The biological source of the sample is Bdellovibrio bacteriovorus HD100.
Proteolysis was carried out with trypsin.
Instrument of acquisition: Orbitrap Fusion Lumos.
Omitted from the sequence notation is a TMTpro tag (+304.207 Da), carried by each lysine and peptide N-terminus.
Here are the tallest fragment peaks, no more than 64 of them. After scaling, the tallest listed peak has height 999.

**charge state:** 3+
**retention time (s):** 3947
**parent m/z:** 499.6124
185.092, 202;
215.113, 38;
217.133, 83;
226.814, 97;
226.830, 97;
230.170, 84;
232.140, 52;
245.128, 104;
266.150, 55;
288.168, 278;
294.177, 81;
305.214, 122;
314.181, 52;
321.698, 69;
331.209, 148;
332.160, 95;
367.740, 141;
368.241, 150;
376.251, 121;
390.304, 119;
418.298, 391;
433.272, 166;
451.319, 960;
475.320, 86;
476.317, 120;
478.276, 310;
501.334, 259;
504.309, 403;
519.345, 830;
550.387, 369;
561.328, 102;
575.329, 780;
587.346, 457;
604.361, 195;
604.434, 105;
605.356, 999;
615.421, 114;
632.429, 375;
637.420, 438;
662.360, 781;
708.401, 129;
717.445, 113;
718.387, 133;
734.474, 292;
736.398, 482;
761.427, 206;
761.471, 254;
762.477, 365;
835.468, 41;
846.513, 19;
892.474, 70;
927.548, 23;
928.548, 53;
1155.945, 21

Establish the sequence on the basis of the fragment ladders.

The precursor appears at m/z 499.6124 with charge 3+; its neutral mass is 1495.815 Da.

y series | from C-terminus | start H2O + H+ (19.018):
y2 232.140: +213.122 = perhaps G + R, or N + V (order unknown)
y3 331.209: +99.069 = V
y4 478.276: +147.067 = F
y5 575.329: +97.053 = P
y6 662.360: +87.031 = S
y7 761.427: +99.067 = V
y8 892.474: +131.047 = M
Delta (MH+ - last y): 604.35 = perhaps H + Y, or N + W, after taking off the terminal +304.21 (order unknown)

b series from the N-terminal end, starting value H+ (1.007):
b1 376.251: +375.244 = A with the terminal +304.21
b2 433.272: +57.021 = G
b3 504.309: +71.037 = A
b4 605.356: +101.047 = T
b5 736.398: +131.042 = M
b6 835.468: +99.070 = V

Combined: AGATMVSPFV{213.122}. These steps give only the mass of each gap.

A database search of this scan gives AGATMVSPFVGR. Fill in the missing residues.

- GR: calculated 213.123, observed 213.122
Its calculated mass is 1495.814 Da, and the precursor gives 1495.815.

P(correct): 99%
Ions assigned: {"int. SP": 185.09, "y2-NH3+": 215.11, "int. PF-CO": 217.13, "y2+": 232.14, "int. PF": 245.13, "y5++": 288.17, "tag ion": 305.21, "y3-NH3+": 314.18, "y3+": 331.21, "int. TMV": 332.16, "b1+": 376.25, "b2+": 433.27, "a3+": 476.32, "y4+": 478.28, "b3+": 504.31, "y5+": 575.33, "b4-H2O+": 587.35, "b4+": 605.36, "y6+": 662.36, "a5+": 708.40, "b5-H2O+": 718.39, "b5+": 736.40, "y7+": 761.43, "b6+": 835.47, "y8+": 892.47}
Looks chimeric with: LTIEPSVK [z=3] - y1+ 451.32, b2+ 519.35, y2+ 550.39, b3+ 632.43, y3+ 637.42, y4+ 734.47, b4+ 761.47